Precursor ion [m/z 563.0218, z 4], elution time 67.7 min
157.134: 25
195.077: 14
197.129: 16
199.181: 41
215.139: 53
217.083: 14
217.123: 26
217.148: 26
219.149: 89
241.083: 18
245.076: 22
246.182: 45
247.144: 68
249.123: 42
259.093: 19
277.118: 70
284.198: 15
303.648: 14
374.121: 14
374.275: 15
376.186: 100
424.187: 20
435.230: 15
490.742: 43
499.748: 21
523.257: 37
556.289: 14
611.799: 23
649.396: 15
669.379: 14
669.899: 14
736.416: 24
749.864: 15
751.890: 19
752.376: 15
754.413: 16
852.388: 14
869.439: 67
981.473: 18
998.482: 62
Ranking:
1. VFEFLDEEEIEDENHKVK	0.99
PTMs: none; Molecular formula: C100H149N23O36; Cleavages seen: 10 of 17; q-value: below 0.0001; Protein: ABC transporter ATP-binding protein (IGS65_003580, A0AAX1K4F0); Neutral mass: 2248.058 Da
Identified fragments: b3 at 376.19, a2 at 219.15, int FE at 277.12, b2 at 247.14, y7 at 869.44, y8 at 998.48, y2 at 246.18, y8-H2O++ at 490.74, int FE-CO at 249.12, b4 at 523.26, y6-H2O at 736.42, y10-H2O++ at 611.80, int DE at 245.08, y8++ at 499.75, int FEF at 424.19, int EE at 259.09, y8-NH3 at 981.47, int EE-H2O at 241.08, y6 at 754.41, y3 at 374.28, y7++ at 435.23, y12++ at 749.86, int DEE at 374.12, int DE-CO at 217.08, y9++ at 556.29

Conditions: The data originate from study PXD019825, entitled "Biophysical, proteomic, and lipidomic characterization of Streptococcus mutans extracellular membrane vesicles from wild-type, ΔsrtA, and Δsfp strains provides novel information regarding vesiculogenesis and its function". The sample material stems from Streptococcus mutans serotype C. Sample conditions: material: cytoplasmic membrane; medium: Terleckyj defined medium; genotype: sfp deletion. Digestion: trypsin. Measured on Q Exactive HF.